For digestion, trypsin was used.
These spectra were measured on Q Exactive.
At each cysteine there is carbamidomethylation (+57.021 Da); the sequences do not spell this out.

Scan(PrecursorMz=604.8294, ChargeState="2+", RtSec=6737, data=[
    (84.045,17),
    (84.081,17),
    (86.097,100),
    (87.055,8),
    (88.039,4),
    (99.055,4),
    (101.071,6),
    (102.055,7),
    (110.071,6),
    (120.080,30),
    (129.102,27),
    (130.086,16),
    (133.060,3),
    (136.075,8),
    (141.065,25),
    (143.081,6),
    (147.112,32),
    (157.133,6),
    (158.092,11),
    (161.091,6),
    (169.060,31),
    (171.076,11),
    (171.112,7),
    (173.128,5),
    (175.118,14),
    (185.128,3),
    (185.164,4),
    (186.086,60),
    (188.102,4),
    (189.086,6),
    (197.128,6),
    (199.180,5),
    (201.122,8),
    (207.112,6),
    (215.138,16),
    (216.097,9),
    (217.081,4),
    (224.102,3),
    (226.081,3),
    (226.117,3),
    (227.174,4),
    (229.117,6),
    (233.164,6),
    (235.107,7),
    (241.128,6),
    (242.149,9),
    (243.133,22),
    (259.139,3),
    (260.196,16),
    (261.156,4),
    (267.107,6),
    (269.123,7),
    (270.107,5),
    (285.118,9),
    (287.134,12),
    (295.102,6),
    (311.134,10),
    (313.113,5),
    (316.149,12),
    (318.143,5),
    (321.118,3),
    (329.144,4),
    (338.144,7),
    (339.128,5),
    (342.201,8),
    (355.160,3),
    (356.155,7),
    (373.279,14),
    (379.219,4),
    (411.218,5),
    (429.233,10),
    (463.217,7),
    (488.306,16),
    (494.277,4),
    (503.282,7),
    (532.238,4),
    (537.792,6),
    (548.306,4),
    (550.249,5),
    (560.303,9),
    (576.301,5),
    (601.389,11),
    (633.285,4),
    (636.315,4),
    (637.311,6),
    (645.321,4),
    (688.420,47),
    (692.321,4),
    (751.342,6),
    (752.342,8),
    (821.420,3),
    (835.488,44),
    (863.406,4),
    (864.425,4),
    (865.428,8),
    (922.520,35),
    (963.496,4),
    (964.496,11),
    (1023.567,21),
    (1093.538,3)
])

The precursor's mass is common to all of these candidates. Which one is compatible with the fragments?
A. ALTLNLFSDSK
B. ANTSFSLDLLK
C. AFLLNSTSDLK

B, ANTSFSLDLLK. Count of matched b and y ions: 2 for A, 11 for B and 2 for C.

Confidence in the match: 0.99
Fragment ions: 84.08 -> imm K-NH3 | 86.10 -> imm L/I | 87.06 -> imm N | 88.04 -> imm D | 120.08 -> imm F | 129.10 -> y1-H2O | 130.09 -> y1-NH3 | 147.11 -> y1 | 158.09 -> a2 | 161.09 -> int(TS-CO) | 169.06 -> b2-NH3 | 171.08 -> int(TS-H2O) | 173.13 -> int(SL-CO) | 186.09 -> b2 | 188.10 -> int(NT-CO) | 189.09 -> int(TS) | 199.18 -> int(LL-CO) | 201.12 -> int(SL) | 207.11 -> int(SF-CO) | 216.10 -> int(NT) | 227.17 -> int(LL) | 229.12 -> int(LD) | 235.11 -> int(SF) | 259.14 -> a3 | 260.20 -> y2 | 269.12 -> b3-H2O | 270.11 -> b3-NH3 | 287.13 -> b3 | 316.15 -> int(SLD) | 342.20 -> int(LDL) | 356.16 -> b4-H2O | 373.28 -> y3 | 429.23 -> int(SLDL) | 463.22 -> int(FSLD) | 488.31 -> y4 | 503.28 -> y9-H2O^2 | 560.30 -> y10-H2O^2 | 601.39 -> y5 | 688.42 -> y6 | 835.49 -> y7 | 922.52 -> y8 | 1023.57 -> y9